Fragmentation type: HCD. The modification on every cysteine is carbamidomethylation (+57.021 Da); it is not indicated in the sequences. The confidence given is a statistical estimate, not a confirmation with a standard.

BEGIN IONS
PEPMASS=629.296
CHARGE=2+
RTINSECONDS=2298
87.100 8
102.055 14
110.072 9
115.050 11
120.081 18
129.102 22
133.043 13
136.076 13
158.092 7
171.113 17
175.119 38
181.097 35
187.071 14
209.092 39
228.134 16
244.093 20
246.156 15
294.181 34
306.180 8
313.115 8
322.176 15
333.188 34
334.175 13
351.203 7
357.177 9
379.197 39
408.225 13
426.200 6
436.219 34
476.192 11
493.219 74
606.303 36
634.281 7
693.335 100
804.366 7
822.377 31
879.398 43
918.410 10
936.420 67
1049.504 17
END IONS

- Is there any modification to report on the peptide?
  Yes. Mods: cyclisation to pyroglutamate on the N-terminus.

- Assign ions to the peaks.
  175.119 = y1 +R, 246.156 = y2 +A, 333.188 = y3 +S, 493.219 = y4 +C, 606.303 = y5 +I, 693.335 = y6 +S, 822.377 = y7 +E, 879.398 = y8 +G, 936.420 = y9 +G, 1049.504 = y10 +L, 209.092 = b2 +[-17.0265]-QP, 322.176 = b3 +L, 379.197 = b4 +G, 436.219 = b5 +G, 158.092 = y1-NH3, 476.192 = y4-NH3, 804.366 = y7-H2O, 918.410 = y9-H2O, 634.281 = b7-H2O, 181.097 = a2, 294.181 = a3, 351.203 = a4, 408.225 = a5, 115.050 = internal GG, 171.113 = internal LG, 187.071 = internal GE, 228.134 = internal LGG, 244.093 = internal GGE, 357.177 = internal LGGE, 102.055 = Imm-E, 133.043 = Imm-C(cam)

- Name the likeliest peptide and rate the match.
  [-17.0265]-QPLGGESICSAR (confidence 99%)

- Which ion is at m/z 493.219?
  Peak m/z 493.219 -> y4: the last 4 residues (CSAR), charge 1+.

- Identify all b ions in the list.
  b2, b3, b4 and b5.

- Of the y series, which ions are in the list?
  y1, y2, y3, y4, y5, y6, y7, y8, y9 and y10.

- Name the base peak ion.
  You are looking at y6 at m/z 693.335, which corresponds to the last 6 residues (SICSAR), charge 1+.